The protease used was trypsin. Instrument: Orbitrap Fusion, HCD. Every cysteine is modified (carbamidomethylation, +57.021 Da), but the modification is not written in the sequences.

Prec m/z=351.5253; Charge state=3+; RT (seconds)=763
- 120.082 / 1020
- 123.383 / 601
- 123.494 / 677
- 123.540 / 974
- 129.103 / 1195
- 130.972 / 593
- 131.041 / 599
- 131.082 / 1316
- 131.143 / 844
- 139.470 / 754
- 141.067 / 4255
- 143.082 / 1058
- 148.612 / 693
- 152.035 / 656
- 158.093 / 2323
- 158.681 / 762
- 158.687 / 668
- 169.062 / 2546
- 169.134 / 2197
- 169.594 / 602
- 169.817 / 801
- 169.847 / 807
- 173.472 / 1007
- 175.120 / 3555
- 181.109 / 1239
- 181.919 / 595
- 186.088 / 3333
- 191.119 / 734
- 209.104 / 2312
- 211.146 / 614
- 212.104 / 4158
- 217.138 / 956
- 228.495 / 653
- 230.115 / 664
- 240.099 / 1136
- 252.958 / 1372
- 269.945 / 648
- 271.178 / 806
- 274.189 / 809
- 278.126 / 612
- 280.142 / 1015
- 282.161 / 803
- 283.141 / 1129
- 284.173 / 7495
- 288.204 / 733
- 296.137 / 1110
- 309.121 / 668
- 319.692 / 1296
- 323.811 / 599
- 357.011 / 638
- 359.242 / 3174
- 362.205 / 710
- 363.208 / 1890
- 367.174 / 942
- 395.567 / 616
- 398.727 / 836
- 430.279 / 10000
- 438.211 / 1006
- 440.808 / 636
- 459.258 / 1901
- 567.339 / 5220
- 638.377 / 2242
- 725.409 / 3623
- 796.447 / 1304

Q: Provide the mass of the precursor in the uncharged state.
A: Take the m/z, subtract 1.00728, multiply what remains by 3, and you get 1051.554 Da.

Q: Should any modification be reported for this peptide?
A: No, nothing to report.

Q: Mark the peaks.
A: [(175.120, "y1 +R"), (288.204, "y2 +I"), (359.242, "y3 +A"), (430.279, "y4 +A"), (567.339, "y5 +H"), (284.173, "y5++"), (638.377, "y6 +A"), (319.692, "y6++"), (725.409, "y7 +S"), (363.208, "y7++"), (796.447, "y8 +A"), (398.727, "y8++"), (186.088, "b2 +AN"), (271.178, "y2-NH3"), (169.062, "b2-NH3"), (240.099, "b3-NH3"), (158.093, "a2"), (143.082, "internal AA"), (181.109, "internal AH-CO"), (209.104, "internal AH"), (212.104, "internal AAS-H2O"), (230.115, "internal AAS"), (278.126, "internal SAH-H2O"), (280.142, "internal AHA"), (296.137, "internal SAH"), (367.174, "internal ASAH")]

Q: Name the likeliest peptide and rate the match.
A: ANAASAHAAIR (prob. 99%)